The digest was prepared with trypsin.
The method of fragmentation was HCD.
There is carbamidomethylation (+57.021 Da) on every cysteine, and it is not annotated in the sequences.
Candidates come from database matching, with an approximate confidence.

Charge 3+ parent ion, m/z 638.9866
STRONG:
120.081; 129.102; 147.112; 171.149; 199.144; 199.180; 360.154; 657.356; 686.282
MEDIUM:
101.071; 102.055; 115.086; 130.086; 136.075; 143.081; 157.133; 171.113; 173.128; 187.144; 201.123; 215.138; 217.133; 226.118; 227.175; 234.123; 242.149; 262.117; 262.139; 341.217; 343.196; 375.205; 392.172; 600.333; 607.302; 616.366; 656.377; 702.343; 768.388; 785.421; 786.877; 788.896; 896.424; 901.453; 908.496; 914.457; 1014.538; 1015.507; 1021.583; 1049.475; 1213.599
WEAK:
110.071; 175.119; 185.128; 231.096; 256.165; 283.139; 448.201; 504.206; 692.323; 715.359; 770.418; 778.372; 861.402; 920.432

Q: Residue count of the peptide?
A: It contains 18 residues.

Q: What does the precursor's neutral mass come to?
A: With 1.00728 as the proton mass, (m/z − 1.00728) × 3 = 1913.938 Da.

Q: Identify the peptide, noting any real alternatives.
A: VVGSPFDPTTEQGPQIDK (prob. 0.99)

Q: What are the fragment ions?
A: {"a2+": 171.15, "int PFD": 360.15, "b2+": 199.14, "y6+": 657.36, "y1+": 147.11, "immonium F": 120.08, "y1-H2O+": 129.10, "y9+": 1015.51, "y2+": 262.14, "immonium Q": 101.07, "immonium E": 102.06, "y5+": 600.33, "b7+": 702.34, "y7-NH3+": 768.39, "y11+": 1213.60, "y1-NH3+": 130.09, "y11++": 607.30, "y7+": 785.42, "b4+": 343.20, "y8+": 914.46, "int QI": 242.15, "int PQ": 226.12, "y14++": 786.88, "b3+": 256.17, "y14-NH3++": 778.37, "int QGP": 283.14, "int TE": 231.10}

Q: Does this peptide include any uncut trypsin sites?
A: It has none.

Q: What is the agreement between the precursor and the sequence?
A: The m/z should be 638.9863 in theory, so the error is +0.5 ppm.

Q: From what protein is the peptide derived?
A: Retinal dehydrogenase 2 (ALDH1A2, O94788), residues 348 to 365.

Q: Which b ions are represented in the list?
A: b2, b3, b4 and b7.